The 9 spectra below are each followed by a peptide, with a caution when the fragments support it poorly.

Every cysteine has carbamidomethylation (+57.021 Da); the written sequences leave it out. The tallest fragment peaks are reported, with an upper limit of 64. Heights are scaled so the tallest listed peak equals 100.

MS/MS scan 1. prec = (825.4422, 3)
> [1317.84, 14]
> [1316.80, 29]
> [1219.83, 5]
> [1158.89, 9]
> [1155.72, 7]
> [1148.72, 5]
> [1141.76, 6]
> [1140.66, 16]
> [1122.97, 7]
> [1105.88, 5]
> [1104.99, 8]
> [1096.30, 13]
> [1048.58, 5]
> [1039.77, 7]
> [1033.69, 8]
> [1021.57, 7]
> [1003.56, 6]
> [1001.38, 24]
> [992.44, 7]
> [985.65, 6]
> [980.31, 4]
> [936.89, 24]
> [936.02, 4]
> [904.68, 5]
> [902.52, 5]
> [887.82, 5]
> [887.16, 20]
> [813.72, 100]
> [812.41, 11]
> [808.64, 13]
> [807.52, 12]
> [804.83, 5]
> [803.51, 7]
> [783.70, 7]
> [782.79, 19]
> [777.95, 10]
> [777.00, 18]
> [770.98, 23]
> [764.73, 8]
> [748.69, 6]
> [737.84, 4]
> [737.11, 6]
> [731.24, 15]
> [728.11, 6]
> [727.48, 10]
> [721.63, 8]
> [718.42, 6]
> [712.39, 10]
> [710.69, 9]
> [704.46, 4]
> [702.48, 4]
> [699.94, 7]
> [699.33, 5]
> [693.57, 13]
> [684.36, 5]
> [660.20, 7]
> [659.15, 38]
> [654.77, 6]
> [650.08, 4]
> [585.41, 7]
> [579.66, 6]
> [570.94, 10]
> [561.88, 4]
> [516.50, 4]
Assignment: ETDK[+6.0201]EVVLTHPADETTSVHILK[+6.0201] (99%)
Error: -2.2 ppm
Fragment matches: y4 at 516.50 | y12^2+ at 659.15 | y6 at 702.48 | y19^3+ at 710.69 | b13-H2O^2+ at 712.39 | b13^2+ at 721.63 | y13^2+ at 727.48 | y21^3+ at 782.79 | y7 at 803.51 | b7 at 807.52 | b16^2+ at 887.16 | b8-H2O at 902.52 | y8 at 904.68 | b18^2+ at 980.31 | b9 at 1021.57 | y9 at 1033.69 | b19^2+ at 1048.58 | b20-H2O^2+ at 1096.30 | b10-H2O at 1140.66 | y10 at 1148.72 | b10 at 1158.89 | y11 at 1219.83 | y12 at 1316.80 | y12 M+1 at 1317.84

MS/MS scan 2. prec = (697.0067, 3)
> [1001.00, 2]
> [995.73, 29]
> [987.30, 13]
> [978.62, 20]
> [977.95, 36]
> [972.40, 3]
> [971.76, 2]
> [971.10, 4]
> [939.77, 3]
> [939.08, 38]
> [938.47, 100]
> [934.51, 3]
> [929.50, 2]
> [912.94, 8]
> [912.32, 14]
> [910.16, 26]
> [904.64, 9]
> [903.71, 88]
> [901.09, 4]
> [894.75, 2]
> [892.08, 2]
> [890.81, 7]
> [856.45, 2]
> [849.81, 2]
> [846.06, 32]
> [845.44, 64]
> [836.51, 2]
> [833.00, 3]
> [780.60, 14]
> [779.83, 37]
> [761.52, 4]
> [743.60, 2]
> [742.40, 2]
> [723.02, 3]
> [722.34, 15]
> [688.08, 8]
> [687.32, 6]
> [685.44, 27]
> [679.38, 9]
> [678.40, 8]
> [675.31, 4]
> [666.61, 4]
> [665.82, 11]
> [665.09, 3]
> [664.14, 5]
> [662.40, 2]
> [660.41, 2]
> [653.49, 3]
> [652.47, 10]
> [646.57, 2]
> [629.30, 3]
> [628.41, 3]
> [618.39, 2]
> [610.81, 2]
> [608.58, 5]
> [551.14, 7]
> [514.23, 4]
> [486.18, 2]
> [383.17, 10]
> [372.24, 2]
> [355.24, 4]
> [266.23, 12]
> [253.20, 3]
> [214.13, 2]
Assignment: VNGEMDIDDIEDDK[+6.0201]LDLK[+6.0201] (99%)
Error: +0.5 ppm
Fragment matches: b2 at 214.13 | b3-H2O at 253.20 | y2 at 266.23 | b4-NH3 at 383.17 | y10^2+ at 608.58 | y5 at 628.41 | b6-NH3 at 629.30 | y11^2+ at 665.82 | y12^2+ or b13-H2O^2+ at 722.34 | b7-NH3 at 742.40 | y6 at 743.60 | y13^2+ at 779.83 | y14^2+ at 845.44 | b8-H2O at 856.45 | y15^2+ at 910.16 | b16^2+ at 912.32 | y16^2+ at 938.47 | y8 or y17-NH3^2+ at 987.30 | y17^2+ at 995.73

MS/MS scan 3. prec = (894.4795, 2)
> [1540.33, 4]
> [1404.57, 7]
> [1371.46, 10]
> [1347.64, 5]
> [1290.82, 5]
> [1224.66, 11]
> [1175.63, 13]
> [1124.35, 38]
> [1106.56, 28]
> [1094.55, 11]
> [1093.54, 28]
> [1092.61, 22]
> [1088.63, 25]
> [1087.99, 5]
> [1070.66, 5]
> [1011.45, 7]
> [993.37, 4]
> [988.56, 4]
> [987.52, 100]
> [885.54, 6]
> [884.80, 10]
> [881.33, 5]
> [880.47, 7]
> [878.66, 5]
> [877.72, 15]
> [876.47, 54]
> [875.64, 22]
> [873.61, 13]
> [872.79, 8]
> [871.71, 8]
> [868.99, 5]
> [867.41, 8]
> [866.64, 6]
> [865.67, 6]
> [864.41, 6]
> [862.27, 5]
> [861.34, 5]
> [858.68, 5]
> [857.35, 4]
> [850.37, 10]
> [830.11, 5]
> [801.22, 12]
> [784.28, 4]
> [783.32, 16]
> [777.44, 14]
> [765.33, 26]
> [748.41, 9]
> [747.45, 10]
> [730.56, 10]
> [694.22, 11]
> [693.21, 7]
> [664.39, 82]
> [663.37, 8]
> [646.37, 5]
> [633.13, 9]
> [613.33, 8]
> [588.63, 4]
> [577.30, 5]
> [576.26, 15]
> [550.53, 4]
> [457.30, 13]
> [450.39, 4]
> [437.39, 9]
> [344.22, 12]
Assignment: YGYGGDSTPIIPTLVTK[+6.0201] (99%)
Error: -0.2 ppm
Fragment matches: b6 at 613.33 | y6-H2O at 646.37 | y6 at 664.39 | y7 at 777.44 | b8-H2O at 783.32 | b8-H2O M+1 at 784.28 | b8 at 801.22 | precursor-H2O^2+ at 885.54 | y9 at 987.52 | y9 M+1 at 988.56 | b10-H2O at 993.37 | b10 at 1011.45 | y10-H2O at 1070.66 | y10 at 1088.63 | b11-H2O at 1106.56 | b11 at 1124.35 | y11 at 1175.63 | y12 at 1290.82 | y13 at 1347.64

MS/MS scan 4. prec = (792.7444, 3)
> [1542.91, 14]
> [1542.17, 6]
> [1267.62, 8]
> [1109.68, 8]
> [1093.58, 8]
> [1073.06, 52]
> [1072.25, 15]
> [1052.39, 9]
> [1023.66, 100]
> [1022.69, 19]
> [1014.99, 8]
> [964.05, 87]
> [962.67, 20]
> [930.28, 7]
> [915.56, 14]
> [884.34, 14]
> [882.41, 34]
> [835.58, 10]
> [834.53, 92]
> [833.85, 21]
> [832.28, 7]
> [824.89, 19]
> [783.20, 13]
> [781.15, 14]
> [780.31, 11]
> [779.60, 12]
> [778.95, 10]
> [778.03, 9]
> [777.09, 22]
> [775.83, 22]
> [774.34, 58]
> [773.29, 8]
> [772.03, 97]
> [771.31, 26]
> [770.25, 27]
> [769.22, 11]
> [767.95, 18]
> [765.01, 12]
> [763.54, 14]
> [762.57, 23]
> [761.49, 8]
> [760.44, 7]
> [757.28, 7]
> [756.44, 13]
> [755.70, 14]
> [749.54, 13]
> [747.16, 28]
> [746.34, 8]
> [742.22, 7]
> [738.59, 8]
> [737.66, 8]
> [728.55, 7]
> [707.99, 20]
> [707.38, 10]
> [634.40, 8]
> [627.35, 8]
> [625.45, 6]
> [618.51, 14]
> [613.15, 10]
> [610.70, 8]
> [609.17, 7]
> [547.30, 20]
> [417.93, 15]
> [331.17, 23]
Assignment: CAVLYDR[+6.0201]PASQFQPLAGDISR[+6.0201] (90%)
Error: +0.8 ppm
Fragment matches: b3 at 331.17 | y8^2+ at 417.93 | b11-H2O^2+ at 625.45 | b11^2+ at 634.40 | b12^2+ at 707.99 | y14^2+ at 747.16 | b13^2+ at 772.03 | y8 at 834.53 | y8 M+1 at 835.58 | b7 at 884.34 | y9 at 962.67 | y18^2+ at 1023.66 | b9 at 1052.39 | y19^2+ at 1073.06 | y10 at 1109.68 | b11 at 1267.62 | b13 at 1542.91

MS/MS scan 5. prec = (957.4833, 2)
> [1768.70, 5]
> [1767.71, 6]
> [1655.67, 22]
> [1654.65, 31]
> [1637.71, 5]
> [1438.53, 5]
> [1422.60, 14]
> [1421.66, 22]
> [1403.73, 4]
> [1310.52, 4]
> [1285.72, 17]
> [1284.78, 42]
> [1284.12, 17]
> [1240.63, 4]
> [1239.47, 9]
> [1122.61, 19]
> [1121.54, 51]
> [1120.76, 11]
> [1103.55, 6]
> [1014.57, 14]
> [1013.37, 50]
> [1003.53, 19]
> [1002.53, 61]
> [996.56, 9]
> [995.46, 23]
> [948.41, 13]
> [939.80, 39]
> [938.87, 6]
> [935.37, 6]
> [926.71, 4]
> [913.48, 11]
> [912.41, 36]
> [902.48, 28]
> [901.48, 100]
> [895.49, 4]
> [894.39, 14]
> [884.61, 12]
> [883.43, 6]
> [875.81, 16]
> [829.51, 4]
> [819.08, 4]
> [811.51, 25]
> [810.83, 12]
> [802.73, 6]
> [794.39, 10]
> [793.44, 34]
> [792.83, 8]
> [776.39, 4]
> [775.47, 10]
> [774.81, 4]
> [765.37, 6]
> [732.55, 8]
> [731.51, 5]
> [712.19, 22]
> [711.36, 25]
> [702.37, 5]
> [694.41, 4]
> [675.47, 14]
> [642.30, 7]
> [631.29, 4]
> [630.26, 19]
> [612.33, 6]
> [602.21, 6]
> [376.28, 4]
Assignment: YETVHYLTPEAQTDIK[+6.0201] (80%)
Fragment matches: b3-H2O at 376.28 | a5 at 602.21 | b5-H2O at 612.33 | b5 at 630.26 | b5 M+1 at 631.29 | y12-H2O^2+ at 702.37 | y12^2+ at 711.36 | a6 at 765.37 | b6-H2O at 775.47 | b6-H2O M+1 at 776.39 | b6 at 793.44 | b6 M+1 at 794.39 | y14^2+ at 811.51 | y15^2+ at 875.81 | precursor-H2O^2+ at 948.41 | y10-H2O at 1103.55 | y10 at 1121.54 | y10 M+1 at 1122.61 | y11 at 1284.78 | y11 M+1 at 1285.72 | y12-H2O at 1403.73 | y12 at 1421.66 | y12 M+1 at 1422.60

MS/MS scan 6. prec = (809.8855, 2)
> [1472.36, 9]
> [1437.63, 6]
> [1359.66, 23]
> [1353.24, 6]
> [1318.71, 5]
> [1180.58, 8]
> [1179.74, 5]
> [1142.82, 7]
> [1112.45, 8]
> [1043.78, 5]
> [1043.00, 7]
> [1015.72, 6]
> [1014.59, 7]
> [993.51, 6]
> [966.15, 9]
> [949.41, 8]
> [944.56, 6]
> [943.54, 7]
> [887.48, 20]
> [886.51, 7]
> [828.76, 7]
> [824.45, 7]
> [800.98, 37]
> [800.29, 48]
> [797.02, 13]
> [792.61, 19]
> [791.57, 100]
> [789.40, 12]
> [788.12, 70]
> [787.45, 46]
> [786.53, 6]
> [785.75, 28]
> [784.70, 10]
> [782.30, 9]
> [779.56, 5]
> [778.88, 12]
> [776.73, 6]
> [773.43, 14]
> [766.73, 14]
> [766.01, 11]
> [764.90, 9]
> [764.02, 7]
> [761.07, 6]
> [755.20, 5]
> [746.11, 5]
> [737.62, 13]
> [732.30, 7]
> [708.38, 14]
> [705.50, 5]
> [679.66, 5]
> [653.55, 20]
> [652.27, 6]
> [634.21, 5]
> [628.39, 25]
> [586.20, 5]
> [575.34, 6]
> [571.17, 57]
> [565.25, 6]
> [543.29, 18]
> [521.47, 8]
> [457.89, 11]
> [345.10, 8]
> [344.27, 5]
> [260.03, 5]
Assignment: CVTDQQAYSNWLK[+6.0201] (60%)
Fragment matches: b2 at 260.03 | b5-H2O at 586.20 | y5 at 653.55 | b6 at 732.30 | precursor-H2O^2+ at 800.98 | y7 at 887.48 | b8-NH3 at 949.41 | y11 at 1359.66

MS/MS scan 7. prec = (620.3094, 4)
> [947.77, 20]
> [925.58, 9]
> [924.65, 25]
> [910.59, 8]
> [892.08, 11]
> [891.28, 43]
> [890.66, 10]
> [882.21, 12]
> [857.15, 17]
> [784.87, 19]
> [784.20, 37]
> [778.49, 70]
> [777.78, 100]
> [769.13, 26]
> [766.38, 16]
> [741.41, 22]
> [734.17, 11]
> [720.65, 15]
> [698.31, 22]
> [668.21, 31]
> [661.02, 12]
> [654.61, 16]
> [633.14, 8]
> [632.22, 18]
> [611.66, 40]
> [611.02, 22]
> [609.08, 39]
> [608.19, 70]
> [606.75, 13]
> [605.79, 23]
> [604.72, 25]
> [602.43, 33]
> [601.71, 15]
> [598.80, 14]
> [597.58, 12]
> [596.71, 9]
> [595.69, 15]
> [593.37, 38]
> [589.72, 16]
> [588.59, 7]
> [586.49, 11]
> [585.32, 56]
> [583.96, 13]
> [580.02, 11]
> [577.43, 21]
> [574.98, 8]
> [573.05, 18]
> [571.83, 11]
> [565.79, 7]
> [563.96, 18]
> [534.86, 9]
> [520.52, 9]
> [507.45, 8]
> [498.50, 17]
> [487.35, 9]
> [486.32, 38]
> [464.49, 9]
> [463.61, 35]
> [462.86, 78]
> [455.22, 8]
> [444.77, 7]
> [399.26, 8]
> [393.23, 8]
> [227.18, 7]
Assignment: unknown

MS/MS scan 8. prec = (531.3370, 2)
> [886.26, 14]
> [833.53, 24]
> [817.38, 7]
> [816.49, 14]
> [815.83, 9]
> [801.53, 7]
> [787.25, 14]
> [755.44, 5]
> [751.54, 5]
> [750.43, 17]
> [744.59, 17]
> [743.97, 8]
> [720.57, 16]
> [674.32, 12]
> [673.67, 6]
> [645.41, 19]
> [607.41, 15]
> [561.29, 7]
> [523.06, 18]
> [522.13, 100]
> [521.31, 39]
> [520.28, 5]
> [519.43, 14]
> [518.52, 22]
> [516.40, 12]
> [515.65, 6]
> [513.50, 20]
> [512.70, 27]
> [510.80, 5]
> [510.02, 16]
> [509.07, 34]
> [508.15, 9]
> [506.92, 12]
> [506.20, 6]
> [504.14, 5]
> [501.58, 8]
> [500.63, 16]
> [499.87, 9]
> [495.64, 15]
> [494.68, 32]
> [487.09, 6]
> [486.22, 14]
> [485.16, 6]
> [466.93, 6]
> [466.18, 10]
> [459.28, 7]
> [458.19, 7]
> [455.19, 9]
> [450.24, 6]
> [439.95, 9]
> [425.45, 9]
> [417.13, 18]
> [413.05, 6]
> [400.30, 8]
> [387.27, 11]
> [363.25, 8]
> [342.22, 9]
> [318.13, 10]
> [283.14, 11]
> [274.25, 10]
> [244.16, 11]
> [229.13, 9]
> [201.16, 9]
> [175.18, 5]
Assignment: DIIIALVGNK[+6.0201] (25%)
Fragment matches: a2 at 201.16 | b2 at 229.13 | b3 at 342.22 | b4 at 455.19 | precursor-H2O^2+ at 522.13 | y6 at 607.41 | y7 at 720.57 | y8 at 833.53

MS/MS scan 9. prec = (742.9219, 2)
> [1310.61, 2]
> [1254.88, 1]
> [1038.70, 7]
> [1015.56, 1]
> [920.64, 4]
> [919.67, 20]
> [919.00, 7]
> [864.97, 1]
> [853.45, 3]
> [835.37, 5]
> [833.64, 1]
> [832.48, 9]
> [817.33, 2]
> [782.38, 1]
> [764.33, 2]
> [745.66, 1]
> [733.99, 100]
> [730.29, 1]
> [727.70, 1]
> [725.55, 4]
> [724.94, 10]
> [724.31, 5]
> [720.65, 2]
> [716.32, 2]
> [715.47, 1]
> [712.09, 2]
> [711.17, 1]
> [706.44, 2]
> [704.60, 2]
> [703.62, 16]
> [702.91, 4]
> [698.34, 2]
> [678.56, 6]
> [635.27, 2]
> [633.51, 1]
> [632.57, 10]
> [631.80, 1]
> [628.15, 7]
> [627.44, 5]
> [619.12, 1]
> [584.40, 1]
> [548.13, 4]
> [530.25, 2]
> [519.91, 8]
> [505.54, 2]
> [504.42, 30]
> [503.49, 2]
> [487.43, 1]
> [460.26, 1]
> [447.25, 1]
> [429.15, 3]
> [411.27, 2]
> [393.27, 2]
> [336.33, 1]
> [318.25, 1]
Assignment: ETSELSEAK[+6.0201]PLIR[+6.0201] (50%)
Fragment matches: b4-H2O at 429.15 | y4 at 504.42 | y4 M+1 at 505.54 | y9^2+ at 519.91 | y11^2+ at 628.15 | y12^2+ at 678.56 | precursor-H2O^2+ at 733.99 | y9 at 1038.70

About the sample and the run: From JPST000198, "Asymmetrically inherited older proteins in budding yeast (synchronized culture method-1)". The biological source of the sample is Saccharomyces cerevisiae. Digestion protease: trypsin. Instrument = LTQ Orbitrap. MS2 resolution: low (0.5 m/z tolerance).